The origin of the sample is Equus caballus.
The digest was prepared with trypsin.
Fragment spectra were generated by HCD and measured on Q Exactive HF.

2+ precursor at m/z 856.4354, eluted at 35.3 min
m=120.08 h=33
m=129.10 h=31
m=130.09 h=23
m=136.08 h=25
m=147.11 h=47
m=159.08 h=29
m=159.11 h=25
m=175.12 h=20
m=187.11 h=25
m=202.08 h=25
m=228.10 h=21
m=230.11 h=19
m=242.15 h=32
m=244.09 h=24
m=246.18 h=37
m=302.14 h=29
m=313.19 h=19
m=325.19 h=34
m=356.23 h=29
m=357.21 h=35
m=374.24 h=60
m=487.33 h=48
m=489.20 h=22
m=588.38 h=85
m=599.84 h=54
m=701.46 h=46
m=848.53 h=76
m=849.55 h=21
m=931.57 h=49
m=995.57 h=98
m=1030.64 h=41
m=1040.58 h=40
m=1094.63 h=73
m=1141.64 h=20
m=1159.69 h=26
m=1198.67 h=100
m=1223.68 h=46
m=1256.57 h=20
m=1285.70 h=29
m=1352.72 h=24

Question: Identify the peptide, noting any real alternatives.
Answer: ASSNEEVM[Oxidation]FLTIQVK
Certainty: 99%
Also possible: none

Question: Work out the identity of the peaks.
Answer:
immonium F 120.08
y1-H2O 129.10
y1-NH3 130.09
y1 147.11
b2 159.08
internal SN 202.08
b3-H2O 228.10
internal NE 244.09
y2 246.18
y3-H2O 356.23
y3-NH3 357.21
y3 374.24
y4 487.33
b5 489.20
y5 588.38
y6 701.46
y7 848.53
y8-CH4SO 931.57
y8 995.57
y9-CH4SO 1030.64
y9 1094.63
y10 1223.68
y11 1352.72
Likely also present: AGLALSPPEGALPAPPPR (2+), giving y1 175.12, b3 242.15, b4 313.19, y12 1198.67, y13 1285.70